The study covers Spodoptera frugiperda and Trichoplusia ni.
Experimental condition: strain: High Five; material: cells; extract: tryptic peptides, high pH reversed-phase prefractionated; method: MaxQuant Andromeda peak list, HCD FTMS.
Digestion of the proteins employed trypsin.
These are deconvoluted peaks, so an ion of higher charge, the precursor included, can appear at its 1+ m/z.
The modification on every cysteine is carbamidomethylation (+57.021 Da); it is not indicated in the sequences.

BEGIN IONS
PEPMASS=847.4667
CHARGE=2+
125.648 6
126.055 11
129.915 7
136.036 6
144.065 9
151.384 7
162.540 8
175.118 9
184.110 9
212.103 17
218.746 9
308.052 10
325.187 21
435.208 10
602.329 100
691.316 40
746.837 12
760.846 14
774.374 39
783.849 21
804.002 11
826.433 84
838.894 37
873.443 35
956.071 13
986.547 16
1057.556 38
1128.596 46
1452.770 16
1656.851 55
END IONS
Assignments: y_1+ 175.118, int. PNL 325.187, y_6+ 602.329, y_8+ 774.374, y_9+ 873.443, y_11+ 1057.556, y_12+ 1128.596, y_15+ 1452.770
Leading candidate: AAVPNLAALVGDPSSGVR (prob. 90%)
PTMs: none
Chemical formula: C73H124N22O24
Calculated mass: 1692.9159 Da
Precursor error: +1.7 ppm
Species: Trichoplusia ni
Residues the ladder does not order: A1-V3, P4-L6, A8-L9, G11-D12, P13-V17